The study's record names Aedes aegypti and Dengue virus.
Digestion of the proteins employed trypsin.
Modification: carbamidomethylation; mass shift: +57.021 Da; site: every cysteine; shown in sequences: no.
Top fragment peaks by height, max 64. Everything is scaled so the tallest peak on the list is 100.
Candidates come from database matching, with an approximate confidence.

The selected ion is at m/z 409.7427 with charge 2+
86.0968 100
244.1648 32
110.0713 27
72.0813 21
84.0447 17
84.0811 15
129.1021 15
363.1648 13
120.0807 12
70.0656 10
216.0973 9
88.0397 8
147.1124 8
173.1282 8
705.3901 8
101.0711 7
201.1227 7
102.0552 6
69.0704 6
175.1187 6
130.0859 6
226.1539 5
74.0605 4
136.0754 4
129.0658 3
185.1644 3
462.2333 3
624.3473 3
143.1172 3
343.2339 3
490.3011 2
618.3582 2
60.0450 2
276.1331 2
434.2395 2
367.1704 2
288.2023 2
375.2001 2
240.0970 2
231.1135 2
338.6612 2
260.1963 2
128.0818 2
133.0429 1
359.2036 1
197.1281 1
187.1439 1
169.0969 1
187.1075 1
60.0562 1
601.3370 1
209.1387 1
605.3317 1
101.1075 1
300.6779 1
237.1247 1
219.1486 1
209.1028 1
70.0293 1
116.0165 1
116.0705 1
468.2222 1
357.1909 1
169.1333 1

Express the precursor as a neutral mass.
In daltons, 817.471, from (m/z − 1.00728) × 2.

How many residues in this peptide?
Its length is 7 residues.

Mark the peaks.
60.0450 immonium S; 70.0656 immonium P; 72.0813 immonium V; 84.0447 immonium Q-NH3; 84.0811 immonium K-NH3; 86.0968 immonium L/I; 101.0711 immonium Q; 101.1075 immonium K; 120.0807 immonium F; 129.1021 y(1)-H2O; 130.0859 y(1)-NH3; 147.1124 y(1); 169.1333 int. VP-CO; 173.1282 a(2); 197.1281 int. VP; 201.1227 b(2); 216.0973 int. SQ; 226.1539 y(2)-H2O; 244.1648 y(2); 276.1331 int. QF; 343.2339 y(3); 363.1648 int. SQF; 375.2001 int. QFV; 462.2333 int. SQFV; 490.3011 y(4); 601.3370 y(5)-NH3; 618.3582 y(5); 705.3901 y(6)

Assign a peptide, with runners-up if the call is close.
{"ISQFVPK": "almost certain, 99%"}

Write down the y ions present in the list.
y1, y2, y3, y4, y5 and y6.

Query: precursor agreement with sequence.
The mass error is +1.3 ppm, as the calculated m/z is 409.7422.

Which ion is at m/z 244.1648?
That peak, m/z 244.1648, is y(2): the last 2 residues (PK), charge 1+.

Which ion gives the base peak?
m/z 86.0968 is identified as immonium L/I, representing the immonium ion of leucine or isoleucine.